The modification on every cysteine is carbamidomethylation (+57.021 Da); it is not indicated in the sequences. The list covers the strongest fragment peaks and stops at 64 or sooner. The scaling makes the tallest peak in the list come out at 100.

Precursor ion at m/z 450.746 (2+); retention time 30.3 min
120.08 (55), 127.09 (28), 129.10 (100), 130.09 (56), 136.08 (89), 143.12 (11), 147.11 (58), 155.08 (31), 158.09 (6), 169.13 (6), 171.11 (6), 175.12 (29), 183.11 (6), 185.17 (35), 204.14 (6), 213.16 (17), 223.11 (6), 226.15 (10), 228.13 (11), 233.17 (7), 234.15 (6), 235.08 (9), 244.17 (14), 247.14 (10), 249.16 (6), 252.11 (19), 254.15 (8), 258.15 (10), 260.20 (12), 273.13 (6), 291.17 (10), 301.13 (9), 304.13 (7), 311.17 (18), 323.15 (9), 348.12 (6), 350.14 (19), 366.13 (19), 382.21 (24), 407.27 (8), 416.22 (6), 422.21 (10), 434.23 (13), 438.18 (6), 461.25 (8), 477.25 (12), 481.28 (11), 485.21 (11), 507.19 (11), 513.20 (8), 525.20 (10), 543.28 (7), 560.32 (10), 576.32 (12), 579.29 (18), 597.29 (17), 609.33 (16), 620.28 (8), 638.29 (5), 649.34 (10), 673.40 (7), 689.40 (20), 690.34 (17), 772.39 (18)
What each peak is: 129.10 y1-H2O | 136.08 imm. Y | 147.11 y1 | 130.09 y1-NH3 | 120.08 imm. F | 350.14 int. SDF | 366.13 int. YSD | 772.39 y6 | 609.33 y5 | 260.20 y2 | 407.27 y3 | 513.20 int. YSDF | 348.12 int. YSD-H2O
Candidate: KYSDFIK
Reliability: 99%
Monoisotopic mass: 899.4753 Da
Measured neutral mass: 899.477 Da

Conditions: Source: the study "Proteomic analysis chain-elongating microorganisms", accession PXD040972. Sample details: organism: Clostridium kluyveri-dominated enrichment culture; material: cell pellet; medium: mineral medium. Enzyme: trypsin. Run on Q Exactive, fragmented with HCD.